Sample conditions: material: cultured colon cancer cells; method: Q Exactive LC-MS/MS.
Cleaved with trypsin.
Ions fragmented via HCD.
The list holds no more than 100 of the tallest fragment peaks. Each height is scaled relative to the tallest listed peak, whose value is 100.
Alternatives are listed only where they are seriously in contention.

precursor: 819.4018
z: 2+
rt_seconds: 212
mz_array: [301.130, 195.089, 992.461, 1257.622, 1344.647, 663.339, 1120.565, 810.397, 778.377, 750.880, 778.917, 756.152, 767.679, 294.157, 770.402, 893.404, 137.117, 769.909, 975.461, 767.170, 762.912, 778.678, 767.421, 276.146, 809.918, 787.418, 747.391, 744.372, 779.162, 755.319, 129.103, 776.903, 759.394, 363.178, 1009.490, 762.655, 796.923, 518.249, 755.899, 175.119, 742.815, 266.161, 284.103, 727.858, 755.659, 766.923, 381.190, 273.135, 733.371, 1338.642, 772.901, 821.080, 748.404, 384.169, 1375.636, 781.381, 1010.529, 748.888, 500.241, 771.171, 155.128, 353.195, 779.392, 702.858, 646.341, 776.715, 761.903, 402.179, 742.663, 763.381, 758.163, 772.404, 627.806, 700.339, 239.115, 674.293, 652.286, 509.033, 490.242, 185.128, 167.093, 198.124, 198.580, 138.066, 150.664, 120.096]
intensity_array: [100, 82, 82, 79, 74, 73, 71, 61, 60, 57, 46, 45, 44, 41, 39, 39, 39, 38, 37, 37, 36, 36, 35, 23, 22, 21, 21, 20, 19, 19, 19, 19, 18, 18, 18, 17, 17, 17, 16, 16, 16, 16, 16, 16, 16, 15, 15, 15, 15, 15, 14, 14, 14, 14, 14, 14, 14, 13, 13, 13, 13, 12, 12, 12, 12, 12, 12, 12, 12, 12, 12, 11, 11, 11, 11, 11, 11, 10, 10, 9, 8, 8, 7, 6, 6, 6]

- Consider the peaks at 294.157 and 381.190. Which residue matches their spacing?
  Between the peaks lies a gap of 87.033, matching serine (S), for which the residue mass is 87.032.

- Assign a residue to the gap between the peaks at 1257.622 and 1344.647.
  For a gap of 87.025, the match is serine (S), with residue mass 87.032.

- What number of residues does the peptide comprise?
  Number of residues: 16.

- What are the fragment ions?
  y1 +R 175.119; y7 663.339; y8 +D 778.377; y9 +D 893.404; y10 +V 992.461; y11 +K 1120.565; y12 +H 1257.622; y13 +S 1344.647; y15^2 +GV 750.880; b2 +HG 195.089; b3 +V 294.157; b4 +S 381.190; b5 +H 518.249; b6 +K 646.341; b9 +VDD 975.461; b3-18 276.146; b4-18 363.178; b5-18 500.241; a2 167.093; a3 266.161; a4 353.195; prec-18^2 810.397

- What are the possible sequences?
  1) HGVSHKVDDSSGSIGR: 99%